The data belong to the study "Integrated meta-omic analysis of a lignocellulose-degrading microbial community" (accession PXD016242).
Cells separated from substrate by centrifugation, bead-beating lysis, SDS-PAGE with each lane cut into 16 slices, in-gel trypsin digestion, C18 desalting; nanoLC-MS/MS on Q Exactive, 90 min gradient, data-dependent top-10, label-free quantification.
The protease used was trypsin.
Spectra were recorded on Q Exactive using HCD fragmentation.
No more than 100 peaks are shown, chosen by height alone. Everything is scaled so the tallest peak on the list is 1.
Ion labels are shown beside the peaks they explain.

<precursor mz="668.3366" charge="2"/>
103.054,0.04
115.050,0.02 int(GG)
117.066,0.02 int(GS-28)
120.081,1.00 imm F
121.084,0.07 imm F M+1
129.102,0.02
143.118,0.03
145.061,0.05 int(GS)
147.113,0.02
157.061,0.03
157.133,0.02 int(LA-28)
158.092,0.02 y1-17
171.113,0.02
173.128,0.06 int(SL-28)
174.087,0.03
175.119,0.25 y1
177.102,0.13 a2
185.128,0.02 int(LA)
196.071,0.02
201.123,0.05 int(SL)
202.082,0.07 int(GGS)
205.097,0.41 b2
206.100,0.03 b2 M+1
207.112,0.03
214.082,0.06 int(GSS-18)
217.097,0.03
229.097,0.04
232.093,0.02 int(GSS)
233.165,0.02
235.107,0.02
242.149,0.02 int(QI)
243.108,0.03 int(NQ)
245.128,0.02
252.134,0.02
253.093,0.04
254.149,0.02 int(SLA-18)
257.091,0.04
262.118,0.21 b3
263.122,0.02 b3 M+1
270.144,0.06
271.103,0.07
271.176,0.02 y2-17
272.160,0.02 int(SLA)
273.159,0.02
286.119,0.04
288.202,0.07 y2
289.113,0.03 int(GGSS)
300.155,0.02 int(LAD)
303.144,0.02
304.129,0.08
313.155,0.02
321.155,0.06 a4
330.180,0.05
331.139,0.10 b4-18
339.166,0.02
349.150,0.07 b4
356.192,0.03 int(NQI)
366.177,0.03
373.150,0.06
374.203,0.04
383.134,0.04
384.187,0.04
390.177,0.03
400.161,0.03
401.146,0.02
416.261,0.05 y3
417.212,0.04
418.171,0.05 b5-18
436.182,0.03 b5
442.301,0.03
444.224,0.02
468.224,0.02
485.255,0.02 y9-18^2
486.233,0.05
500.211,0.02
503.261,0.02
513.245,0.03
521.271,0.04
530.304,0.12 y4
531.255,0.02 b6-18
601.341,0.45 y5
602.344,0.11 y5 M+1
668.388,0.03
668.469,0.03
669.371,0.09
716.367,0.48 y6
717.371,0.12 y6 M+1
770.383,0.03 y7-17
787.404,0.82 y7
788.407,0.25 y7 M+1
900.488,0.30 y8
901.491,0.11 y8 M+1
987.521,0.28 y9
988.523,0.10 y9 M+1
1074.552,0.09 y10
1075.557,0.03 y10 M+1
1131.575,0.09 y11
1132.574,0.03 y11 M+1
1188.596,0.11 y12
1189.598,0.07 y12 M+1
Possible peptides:
1) FGGSSLADANQIR (secure, 99%)
Mods: none; Theoretical neutral mass: 1334.6579 Da; Bond coverage: 12 of 12; Protein match: Aspartokinase (Cthe_1375, A3DF78); Observed mass: 1334.659 Da; Order not shown by the fragments: none